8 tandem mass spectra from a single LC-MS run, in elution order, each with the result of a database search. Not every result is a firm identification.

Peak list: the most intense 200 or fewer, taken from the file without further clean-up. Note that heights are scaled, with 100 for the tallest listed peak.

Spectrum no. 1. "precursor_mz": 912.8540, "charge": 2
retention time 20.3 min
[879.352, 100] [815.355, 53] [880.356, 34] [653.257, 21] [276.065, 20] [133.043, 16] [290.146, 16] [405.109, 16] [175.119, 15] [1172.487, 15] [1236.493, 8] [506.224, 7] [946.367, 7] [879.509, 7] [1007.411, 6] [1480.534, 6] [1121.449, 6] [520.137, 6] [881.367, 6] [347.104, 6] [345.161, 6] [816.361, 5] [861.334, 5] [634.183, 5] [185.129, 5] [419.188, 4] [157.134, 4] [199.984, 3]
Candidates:
1. LAC[Carbamidomethyl]DEDNQPEM[Oxidation]SEDR (0.98)
Precursor error: -0.2 ppm; Explained intensity: 95%; Bonds covered: 11 of 14; Precursor neutral mass: 1823.693 Da; Cleavage: one end was not made by the enzyme
Assignments: 879.352: y7, 815.355: y7-CH4SO, 880.356: y7 isotope, 653.257: y5, 276.065: int C[Carbamidomethyl]D, 133.043: C(cam) immonium, 290.146: y2, 405.109: int C[Carbamidomethyl]DE, 175.119: y1, 1172.487: y10-CH4SO, 1236.493: y10, 506.224: y4, 946.367: b8, 1007.411: y8, 1480.534: y12, 1121.449: y9, 520.137: int C[Carbamidomethyl]DED, 347.104: int AC[Carbamidomethyl]D, 345.161: b3, 816.361: y7-CH4SO isotope, 861.334: y7-H2O, 185.129: b2, 419.188: y3, 157.134: a2

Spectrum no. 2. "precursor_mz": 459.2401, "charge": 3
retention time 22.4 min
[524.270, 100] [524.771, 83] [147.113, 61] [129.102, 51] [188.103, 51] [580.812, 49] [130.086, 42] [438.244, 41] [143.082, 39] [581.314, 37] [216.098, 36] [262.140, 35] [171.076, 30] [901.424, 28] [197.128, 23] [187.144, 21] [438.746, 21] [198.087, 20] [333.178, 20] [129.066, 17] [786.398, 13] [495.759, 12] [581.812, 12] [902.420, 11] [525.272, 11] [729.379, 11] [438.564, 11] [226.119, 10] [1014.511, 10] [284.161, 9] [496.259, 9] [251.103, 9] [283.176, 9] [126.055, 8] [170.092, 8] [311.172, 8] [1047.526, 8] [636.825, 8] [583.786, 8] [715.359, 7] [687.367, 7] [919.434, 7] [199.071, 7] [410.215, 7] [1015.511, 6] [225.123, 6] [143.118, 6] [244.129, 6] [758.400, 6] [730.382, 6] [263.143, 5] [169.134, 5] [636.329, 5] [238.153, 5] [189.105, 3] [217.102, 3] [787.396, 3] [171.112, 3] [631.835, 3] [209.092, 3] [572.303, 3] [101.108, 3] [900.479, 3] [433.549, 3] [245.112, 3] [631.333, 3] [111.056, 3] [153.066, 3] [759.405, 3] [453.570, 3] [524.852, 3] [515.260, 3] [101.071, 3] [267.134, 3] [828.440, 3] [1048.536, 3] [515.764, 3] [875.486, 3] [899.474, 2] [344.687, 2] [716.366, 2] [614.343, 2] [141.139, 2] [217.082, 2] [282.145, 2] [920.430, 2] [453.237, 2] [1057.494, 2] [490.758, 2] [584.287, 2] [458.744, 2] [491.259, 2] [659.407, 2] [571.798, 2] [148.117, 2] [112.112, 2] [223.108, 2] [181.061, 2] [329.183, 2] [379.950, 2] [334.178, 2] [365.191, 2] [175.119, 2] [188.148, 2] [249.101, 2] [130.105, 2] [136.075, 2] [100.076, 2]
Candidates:
1. NTLGDSEK[Trimethyl]GVADK (0.85)
Precursor error: -0.4 ppm; Explained intensity: 65%; Bonds covered: 9 of 12; Precursor neutral mass: 1374.698 Da
Assignments: 524.270: y10²⁺, 524.771: y10²⁺ isotope, 147.113: y1, 129.102: y1-H2O, 188.103: a2, 580.812: y11²⁺, 130.086: y1-NH3, 438.244: y8²⁺, 581.314: y11²⁺ isotope, 216.098: b2, 262.140: y2, 438.746: y8²⁺ isotope, 198.087: b2-H2O, 333.178: y3, 495.759: y9²⁺, 581.812: y11²⁺ 2nd isotope, 525.272: y10²⁺ 2nd isotope, 496.259: y9²⁺ isotope, 311.172: b3-H2O, 1047.526: y10, 199.071: b2-NH3, 143.118: int LG-CO, 244.129: y2-H2O, 263.143: y2 isotope, 189.105: a2 isotope, 217.102: b2 isotope, 171.112: int LG, 631.835: y12²⁺ isotope, 572.303: y11-NH3²⁺, 101.108: K immonium, 245.112: y2-NH3, 631.333: y12²⁺, 453.570: prec-NH3³⁺, 515.260: y10-H2O²⁺, 1048.536: y10 isotope, 515.764: y10-H2O²⁺ isotope, 875.486: y8, 217.082: int SE, 453.237: prec-H2O³⁺, 659.407: y6, 148.117: y1 isotope, 329.183: b3, 334.178: y3 isotope, 130.105: y1-H2O isotope

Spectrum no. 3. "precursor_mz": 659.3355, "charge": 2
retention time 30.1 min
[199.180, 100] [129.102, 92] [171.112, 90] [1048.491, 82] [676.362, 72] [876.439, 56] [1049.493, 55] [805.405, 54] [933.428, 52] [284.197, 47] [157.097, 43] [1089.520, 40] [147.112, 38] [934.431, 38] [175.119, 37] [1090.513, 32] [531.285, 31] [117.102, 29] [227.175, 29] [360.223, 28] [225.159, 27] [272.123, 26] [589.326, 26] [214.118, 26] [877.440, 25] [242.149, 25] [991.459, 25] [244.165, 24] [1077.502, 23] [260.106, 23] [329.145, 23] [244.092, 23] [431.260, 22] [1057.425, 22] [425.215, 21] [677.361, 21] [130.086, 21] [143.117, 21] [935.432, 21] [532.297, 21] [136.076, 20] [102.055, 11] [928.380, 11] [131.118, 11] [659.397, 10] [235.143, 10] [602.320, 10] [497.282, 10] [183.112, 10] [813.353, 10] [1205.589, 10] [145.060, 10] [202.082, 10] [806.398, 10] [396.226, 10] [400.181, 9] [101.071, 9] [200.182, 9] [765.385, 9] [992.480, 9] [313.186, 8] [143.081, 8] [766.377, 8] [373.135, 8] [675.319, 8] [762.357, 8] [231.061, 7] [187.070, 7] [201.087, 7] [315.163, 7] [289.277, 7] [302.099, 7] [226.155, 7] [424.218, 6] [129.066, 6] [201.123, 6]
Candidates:
1. IGVGDAESGTAGGVK (0.99)
Precursor error: -0.6 ppm; Explained intensity: 46%; Bonds covered: 10 of 14; Precursor neutral mass: 1316.656 Da; Cleavage: one end was not made by the enzyme
Assignments: 129.102: y1-H2O, 171.112: b2, 1048.491: y12, 676.362: y8, 876.439: y10, 1049.493: y12 isotope, 805.405: y9, 147.112: y1, 360.223: y4, 272.123: int VGD, 589.326: y7, 214.118: int GVG, 877.440: y10 isotope, 991.459: y11, 329.145: int GVGD, 244.092: int GDA, 431.260: y5, 677.361: y8 isotope, 130.086: y1-NH3, 143.117: a2, 102.055: E immonium, 373.135: int GDAE, 424.218: b5-H2O

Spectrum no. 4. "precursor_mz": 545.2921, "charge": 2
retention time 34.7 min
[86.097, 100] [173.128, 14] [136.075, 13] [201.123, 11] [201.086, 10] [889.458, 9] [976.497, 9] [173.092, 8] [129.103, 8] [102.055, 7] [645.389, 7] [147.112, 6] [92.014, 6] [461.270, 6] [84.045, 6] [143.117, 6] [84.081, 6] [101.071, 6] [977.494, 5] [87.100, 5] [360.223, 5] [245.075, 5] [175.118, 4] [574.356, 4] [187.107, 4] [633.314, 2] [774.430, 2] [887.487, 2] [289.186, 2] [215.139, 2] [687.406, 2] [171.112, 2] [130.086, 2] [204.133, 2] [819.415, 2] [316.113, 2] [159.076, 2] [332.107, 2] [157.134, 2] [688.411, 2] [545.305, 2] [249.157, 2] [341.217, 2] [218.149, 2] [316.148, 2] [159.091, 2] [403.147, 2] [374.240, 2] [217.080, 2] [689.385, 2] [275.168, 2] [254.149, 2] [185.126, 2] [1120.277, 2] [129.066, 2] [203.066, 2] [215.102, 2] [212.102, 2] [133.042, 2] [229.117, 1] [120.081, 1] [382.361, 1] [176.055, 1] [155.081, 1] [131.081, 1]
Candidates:
1. ISDEALTAAAK (0.99)
Precursor error: -1.6 ppm; Explained intensity: 75%; Bonds covered: 10 of 10; Precursor neutral mass: 1088.570 Da; Cleavage: one end was not made by the enzyme
Assignments: 86.097: L/I immonium, 173.128: a2, 201.123: b2, 201.086: int EA, 889.458: y9, 976.497: y10, 173.092: int TA, 129.103: y1-H2O, 102.055: E immonium, 645.389: y7, 147.112: y1, 461.270: y5, 84.045: E-H2O immonium, 84.081: K-NH3 immonium, 977.494: y10 isotope, 87.100: L/I immonium isotope, 360.223: y4, 245.075: int DE, 574.356: y6, 774.430: y8, 289.186: y3, 215.139: int LT, 130.086: y1-NH3, 316.113: int DEA, 332.107: int SDE, 157.134: int AL-CO, 218.149: y2, 316.148: b3, 403.147: int SDEA, 217.080: int DE-CO, 185.126: int AL, 203.066: int SD, 155.081: int TA-H2O

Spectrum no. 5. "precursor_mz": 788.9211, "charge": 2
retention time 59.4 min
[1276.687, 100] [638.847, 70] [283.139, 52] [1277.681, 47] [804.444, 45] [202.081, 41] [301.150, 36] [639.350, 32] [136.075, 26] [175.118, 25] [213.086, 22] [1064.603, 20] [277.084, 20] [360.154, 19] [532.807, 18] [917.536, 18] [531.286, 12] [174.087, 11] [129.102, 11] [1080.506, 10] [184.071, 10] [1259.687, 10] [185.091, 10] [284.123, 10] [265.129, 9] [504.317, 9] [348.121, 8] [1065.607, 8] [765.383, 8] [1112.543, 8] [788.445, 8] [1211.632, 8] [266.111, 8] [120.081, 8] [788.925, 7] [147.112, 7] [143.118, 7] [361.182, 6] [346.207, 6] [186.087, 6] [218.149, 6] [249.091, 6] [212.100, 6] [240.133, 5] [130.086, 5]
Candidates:
1. NSVPDFISNVK[Methyl]NTK (0.85)
Precursor error: +1.3 ppm; Explained intensity: 74%; Bonds covered: 7 of 13; Precursor neutral mass: 1575.828 Da
Assignments: 1276.687: y11, 638.847: y11²⁺, 283.139: b3-H2O, 1277.681: y11 isotope, 804.444: y7, 202.081: b2, 301.150: b3, 639.350: y11²⁺ isotope, 213.086: int PD, 1064.603: y9, 360.154: int PDF, 532.807: y9²⁺, 917.536: y8, 174.087: a2, 129.102: y1-H2O, 184.071: b2-H2O, 185.091: int PD-CO, 284.123: b3-NH3, 504.317: y4, 1065.607: y9 isotope, 120.081: F immonium, 147.112: y1, 130.086: y1-NH3

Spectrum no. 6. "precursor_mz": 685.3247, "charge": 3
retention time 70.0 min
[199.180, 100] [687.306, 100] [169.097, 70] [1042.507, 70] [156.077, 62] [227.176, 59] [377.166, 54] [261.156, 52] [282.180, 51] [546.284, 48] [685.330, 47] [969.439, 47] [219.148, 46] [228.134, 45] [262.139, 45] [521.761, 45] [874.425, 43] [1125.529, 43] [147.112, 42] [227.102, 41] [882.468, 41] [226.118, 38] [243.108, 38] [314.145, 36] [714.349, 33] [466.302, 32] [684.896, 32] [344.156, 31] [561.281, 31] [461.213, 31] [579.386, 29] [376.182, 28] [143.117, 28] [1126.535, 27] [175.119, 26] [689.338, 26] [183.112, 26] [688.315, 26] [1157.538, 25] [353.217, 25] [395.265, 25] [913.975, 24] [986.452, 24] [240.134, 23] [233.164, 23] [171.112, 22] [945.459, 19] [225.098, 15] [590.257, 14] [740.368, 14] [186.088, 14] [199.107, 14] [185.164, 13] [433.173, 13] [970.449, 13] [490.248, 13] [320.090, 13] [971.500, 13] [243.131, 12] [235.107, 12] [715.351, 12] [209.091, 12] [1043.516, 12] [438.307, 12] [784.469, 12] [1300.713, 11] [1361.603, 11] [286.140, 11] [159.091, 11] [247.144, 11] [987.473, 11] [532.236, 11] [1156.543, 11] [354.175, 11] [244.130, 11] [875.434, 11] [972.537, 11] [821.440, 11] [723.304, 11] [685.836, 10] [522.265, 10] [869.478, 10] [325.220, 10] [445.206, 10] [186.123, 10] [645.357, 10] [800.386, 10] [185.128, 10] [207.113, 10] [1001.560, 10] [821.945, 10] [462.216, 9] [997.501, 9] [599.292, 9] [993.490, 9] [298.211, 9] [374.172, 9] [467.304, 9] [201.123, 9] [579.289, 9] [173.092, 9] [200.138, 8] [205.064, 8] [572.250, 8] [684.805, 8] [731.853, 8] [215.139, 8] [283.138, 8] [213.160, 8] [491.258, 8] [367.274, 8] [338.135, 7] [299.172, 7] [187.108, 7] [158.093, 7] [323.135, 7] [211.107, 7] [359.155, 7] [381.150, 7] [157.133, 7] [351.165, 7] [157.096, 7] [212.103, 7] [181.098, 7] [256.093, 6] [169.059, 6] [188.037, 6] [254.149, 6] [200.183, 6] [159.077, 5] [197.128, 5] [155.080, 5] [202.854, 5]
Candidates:
1. FVENHLNDVGLEPEFASH (0.99)
Precursor error: -0.9 ppm; Explained intensity: 26%; Bonds covered: 13 of 17; Precursor neutral mass: 2052.952 Da; Cleavage: one end was not made by the enzyme
Assignments: 687.306: y6, 156.077: y1, 969.439: b8, 219.148: a2, 1125.529: b10, 243.108: y2, 314.145: y3, 714.349: y13²⁺, 344.156: y6²⁺, 461.213: y4, 376.182: b3, 1126.535: b10 isotope, 688.315: y6 isotope, 986.452: y9, 225.098: y2-H2O, 590.257: y5, 740.368: b6, 970.449: b8 isotope, 247.144: b2, 532.236: int PEFAS, 445.206: int PEFA, 462.216: y4 isotope, 374.172: int PEF, 572.250: y5-H2O, 381.150: int ENH

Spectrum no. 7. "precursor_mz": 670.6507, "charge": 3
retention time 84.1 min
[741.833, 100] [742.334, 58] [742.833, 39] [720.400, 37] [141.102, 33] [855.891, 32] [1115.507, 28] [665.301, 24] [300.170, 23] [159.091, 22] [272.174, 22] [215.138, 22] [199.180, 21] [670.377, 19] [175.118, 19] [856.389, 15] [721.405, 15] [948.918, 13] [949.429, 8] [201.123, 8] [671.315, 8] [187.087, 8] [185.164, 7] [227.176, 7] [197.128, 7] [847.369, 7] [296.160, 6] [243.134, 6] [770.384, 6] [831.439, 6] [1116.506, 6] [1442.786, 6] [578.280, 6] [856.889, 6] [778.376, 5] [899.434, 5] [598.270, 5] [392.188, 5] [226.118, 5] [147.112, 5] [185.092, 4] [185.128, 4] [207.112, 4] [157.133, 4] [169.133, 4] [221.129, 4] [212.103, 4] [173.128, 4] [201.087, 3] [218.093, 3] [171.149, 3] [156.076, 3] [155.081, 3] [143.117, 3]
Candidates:
1. IWLDPNEVNEISMANSR and a sodium ion in place of a proton (+21.982 Da), position not fixed by the fragments (0.40)
Precursor neutral mass: 2008.930 Da
Assignments: 741.833: y13²⁺, 742.334: y13²⁺ isotope, 742.833: y13²⁺ 2nd isotope, 855.891: y15²⁺, 665.301: y6, 300.170: b2, 159.091: W immonium, 272.174: a2, 215.138: int EI-CO, 175.118: y1, 856.389: y15²⁺ isotope, 948.918: y16²⁺, 201.123: int IS, 847.369: y15-NH3²⁺, 243.134: int EI, 578.280: y5, 856.889: y15²⁺ 2nd isotope, 778.376: y7, 212.103: int PN, 173.128: int IS-CO

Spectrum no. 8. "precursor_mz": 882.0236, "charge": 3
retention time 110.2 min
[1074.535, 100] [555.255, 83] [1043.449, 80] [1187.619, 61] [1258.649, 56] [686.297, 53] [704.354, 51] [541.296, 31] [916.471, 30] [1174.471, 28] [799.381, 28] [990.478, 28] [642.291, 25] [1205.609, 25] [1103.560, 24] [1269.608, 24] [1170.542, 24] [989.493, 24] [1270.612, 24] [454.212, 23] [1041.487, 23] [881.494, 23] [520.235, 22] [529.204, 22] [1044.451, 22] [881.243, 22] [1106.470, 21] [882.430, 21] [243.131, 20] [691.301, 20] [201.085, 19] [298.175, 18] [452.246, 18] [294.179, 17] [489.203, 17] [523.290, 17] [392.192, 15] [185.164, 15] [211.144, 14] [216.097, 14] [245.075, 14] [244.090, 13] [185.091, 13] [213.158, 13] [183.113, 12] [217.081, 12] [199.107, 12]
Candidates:
1. LGDQGGYGDNFC[Carbamidomethyl]DAMDELMTC[Carbamidomethyl]FK (0.90)
Precursor error: +3.9 ppm; Explained intensity: 27%; Bonds covered: 7 of 22; Precursor neutral mass: 2643.049 Da; Cleavage: one end was not made by the enzyme
Assignments: 555.255: y4, 1043.449: y8, 686.297: y5, 799.381: y6, 454.212: y3, 1044.451: y8 isotope, 691.301: b7, 294.179: y2, 489.203: int MDEL

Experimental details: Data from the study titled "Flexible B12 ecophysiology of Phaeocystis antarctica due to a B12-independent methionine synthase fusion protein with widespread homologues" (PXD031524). The biological material was derived from Phaeocystis antarctica. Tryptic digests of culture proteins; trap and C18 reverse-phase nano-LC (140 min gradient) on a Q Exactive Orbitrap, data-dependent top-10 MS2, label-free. Proteolytic enzyme: trypsin. The data come from Q Exactive.